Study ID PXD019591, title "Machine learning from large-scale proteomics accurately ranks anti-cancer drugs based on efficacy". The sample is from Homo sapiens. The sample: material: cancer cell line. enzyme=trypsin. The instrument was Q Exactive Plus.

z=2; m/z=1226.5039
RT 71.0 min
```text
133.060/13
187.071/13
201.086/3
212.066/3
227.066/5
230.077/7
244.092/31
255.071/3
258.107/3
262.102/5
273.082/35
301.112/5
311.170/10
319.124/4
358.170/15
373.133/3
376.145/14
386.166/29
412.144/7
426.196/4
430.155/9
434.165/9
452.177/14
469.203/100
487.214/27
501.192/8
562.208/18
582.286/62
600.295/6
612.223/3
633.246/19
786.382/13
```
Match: (carb)-DNLTLWTSDTQGDEAEAGEGGEN
P(correct): 90%
Molecular formula: C98H146N28O46
Monoisotopic mass: 2450.9946 Da
Precursor mass error: -0.6 ppm
Bonds covered: 11 of 22
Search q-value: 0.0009
Taxon: Homo sapiens
Assignments: y1 133.060, int(GE) 187.071, int(EA) 201.086, y2-H2O 244.092, b2-H2O 255.071, int(EAG) 258.107, y2 262.102, b2 273.082, y3-H2O 301.112, y3 319.124, a3 358.170, int(GDEA) 373.133, y4 376.145, b3 386.166, int(QGDE) 430.155, b4-H2O 469.203, b4 487.214, y6 562.208, b5-H2O 582.286, b5 600.295, y7 633.246, b6 786.382